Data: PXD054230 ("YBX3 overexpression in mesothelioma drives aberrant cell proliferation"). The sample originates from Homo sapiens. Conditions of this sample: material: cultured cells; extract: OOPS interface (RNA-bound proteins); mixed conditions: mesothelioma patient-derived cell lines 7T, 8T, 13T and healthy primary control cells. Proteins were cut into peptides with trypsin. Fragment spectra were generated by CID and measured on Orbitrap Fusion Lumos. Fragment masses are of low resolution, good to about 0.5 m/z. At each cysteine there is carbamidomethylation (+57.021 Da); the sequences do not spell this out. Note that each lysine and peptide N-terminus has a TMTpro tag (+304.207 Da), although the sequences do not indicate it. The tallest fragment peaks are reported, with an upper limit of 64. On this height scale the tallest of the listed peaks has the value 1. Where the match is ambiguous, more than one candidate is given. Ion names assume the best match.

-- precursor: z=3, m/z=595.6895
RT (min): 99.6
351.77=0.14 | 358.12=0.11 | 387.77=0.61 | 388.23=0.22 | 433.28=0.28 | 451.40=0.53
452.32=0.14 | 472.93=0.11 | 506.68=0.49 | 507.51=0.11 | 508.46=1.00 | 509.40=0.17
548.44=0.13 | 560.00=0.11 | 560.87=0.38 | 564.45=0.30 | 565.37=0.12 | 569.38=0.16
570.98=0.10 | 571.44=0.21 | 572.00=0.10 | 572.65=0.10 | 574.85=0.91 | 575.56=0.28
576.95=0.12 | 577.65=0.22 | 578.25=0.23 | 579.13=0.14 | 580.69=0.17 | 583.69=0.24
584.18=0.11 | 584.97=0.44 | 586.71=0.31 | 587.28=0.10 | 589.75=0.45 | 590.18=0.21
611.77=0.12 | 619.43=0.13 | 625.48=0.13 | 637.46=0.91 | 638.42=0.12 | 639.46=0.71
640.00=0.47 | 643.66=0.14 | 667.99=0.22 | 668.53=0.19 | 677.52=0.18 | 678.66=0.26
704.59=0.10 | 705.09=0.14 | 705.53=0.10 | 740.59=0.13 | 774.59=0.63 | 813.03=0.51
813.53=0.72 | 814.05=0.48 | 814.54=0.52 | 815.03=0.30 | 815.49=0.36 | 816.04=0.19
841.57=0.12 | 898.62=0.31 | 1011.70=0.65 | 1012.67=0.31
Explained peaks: 387.77: y4^2, 451.40: y1, 472.93: y6^2, 506.68: b6^2, 508.46: y2, 509.40: y2+i, 574.85: b7^2, 589.75: p-H2O^3, 619.43: y3-H2O, 637.46: y3, 638.42: y3+i, 639.46: b8^2, 774.59: y4, 841.57: b4, 898.62: b5, 1011.70: b6, 1012.67: b6+i
Rank 1: FLLYGLHEGK
Estimated confidence: 0.99
Could also be: none found
Calculated mass: 1784.0482 Da; Precursor error: -0.8 ppm; Observed mass: 1784.047 Da; Residues whose order the peaks leave open: F1-Y4